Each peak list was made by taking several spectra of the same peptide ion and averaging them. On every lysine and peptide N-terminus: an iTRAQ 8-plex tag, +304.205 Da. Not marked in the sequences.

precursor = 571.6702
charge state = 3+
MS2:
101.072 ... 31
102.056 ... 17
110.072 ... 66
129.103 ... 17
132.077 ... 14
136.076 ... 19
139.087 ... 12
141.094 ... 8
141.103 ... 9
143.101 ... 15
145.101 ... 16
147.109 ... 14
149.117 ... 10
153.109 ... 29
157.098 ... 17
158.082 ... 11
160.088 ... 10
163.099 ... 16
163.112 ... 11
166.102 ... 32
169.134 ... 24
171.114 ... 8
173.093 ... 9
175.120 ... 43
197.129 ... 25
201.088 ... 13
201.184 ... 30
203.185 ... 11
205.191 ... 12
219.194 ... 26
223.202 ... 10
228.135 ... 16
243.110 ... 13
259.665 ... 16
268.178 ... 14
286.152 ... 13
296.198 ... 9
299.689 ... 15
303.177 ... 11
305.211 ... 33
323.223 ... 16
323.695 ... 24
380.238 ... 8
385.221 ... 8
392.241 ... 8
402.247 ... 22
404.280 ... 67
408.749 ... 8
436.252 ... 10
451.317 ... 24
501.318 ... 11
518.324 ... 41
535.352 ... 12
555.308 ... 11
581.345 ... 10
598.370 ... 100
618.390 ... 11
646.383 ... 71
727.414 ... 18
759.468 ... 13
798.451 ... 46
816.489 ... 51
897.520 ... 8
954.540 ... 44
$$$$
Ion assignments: 175.12: y1 +R, 303.18: y2 +Q, 402.25: y3 +V, 501.32: y4 +V, 598.37: y5 +P, 299.69: y5²⁺, 727.41: y6 +E, 798.45: y7 +A, 897.52: y8 +V, 954.54: y9 +G, 404.28: b1 +V, 518.32: b2 +N, 646.38: b3 +Q, 759.47: b4 +L, 816.49: b5 +G, 286.15: y2-NH3, 385.22: y3-NH3, 581.35: y5-NH3, 618.39: a3, 129.10: int GV-CO, 157.10: int GV, 169.13: int PV-CO, 171.11: int LG, 173.09: int AE-CO, 197.13: int PV, 201.09: int AE, 228.14: int VQ, 243.11: int NQ, 296.20: int PVV, 101.07: imm Q, 102.06: imm E, 305.21: cleaved tag
Best match: VNQLGVAEPVVQR (confidence 0.99)
PTMs: only the fixed ones
Molecular formula: C68[13C]7H129N22[15N]O22
Calculated monoisotopic mass: 1711.9888 Da
Matched intensity: 61%
Cleavages seen: 12 of 12
From protein: Protein translocase subunit SecD (secD, P0AG90)
Residues: 238-250
Organism: Escherichia coli
Residues whose order the peaks leave open: none

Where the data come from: The origin of the sample is Escherichia coli. MS2 fragmentation method: HCD.